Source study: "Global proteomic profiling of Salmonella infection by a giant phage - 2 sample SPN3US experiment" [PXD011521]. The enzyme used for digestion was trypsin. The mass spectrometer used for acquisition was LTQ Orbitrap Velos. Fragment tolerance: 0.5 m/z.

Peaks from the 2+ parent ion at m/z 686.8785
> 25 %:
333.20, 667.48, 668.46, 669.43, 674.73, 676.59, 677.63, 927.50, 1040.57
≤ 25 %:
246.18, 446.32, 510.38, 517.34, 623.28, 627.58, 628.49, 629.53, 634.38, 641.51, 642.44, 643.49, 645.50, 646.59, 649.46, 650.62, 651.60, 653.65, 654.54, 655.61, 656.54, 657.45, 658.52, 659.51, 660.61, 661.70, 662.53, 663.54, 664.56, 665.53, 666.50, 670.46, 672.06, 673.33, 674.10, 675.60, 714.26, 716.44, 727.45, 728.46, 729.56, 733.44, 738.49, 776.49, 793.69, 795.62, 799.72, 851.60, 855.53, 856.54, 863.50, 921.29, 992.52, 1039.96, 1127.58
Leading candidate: unidentified